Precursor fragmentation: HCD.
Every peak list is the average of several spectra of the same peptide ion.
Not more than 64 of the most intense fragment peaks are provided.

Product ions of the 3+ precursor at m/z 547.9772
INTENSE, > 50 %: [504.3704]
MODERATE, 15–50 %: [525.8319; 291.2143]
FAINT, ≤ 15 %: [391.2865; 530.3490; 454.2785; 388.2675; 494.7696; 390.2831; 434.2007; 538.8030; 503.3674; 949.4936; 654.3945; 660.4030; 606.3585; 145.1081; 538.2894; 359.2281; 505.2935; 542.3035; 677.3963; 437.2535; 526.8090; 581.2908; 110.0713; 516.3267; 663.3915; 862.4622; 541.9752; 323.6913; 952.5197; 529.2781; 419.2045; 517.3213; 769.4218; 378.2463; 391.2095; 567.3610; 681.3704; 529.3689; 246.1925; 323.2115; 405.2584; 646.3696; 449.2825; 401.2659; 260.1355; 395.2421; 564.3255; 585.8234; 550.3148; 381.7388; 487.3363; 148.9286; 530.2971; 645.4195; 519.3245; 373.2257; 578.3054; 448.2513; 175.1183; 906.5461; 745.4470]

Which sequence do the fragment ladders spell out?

The 3+ precursor at m/z 547.9772 corresponds to a neutral mass of 1640.910 Da.

y series, read from the C-terminus, starting from water plus a proton (19.018):
y1 291.2143: +272.1965 = K(+144.10)
y2 454.2785: +163.0642 = Y
y3 567.3610: +113.0825 = L/I
y4 654.3945: +87.0335 = S
y5 769.4218: +115.0273 = D
What remains between the final y ion and the whole peptide (MH+)? 872.50 = a gap, not read here

We read the b series from the N-terminus, starting from a proton (1.007):
b1 260.1355: +259.1282 = D with the terminal +144.10
b3 646.3696: +386.2341 = tentatively K(+144.10) + N, order unknown
b4 745.4470: +99.0774 = V

From b 745.4470, y 769.4218 and the neutral mass: 128.06 = Q

These steps get as far as (itraq4)-D(386.2341 Da)VQDSLYK(itraq4), leaving the gaps open. L = Leu or Ile.

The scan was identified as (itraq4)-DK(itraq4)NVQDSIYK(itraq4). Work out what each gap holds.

386.2341: K(itraq4)N, 386.240 by calculation
Peptide mass: 1640.910 Da (calculated).

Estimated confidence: confident
Matched peaks: whole tag (145.1081), b1 (260.1355), y1 (291.2143), b3^2+ (323.6913), b4^2+ (373.2257), b5^2+ (437.2535), y2 (454.2785), b6^2+ (494.7696), b7-H2O^2+ (529.2781), b7^2+ (538.2894), prec-H2O^3+ (541.9752), prec-NH3^3+ (542.3035), y3 (567.3610), b8-H2O^2+ (585.8234), b3 (646.3696), y4 (654.3945), b4 (745.4470), y5 (769.4218)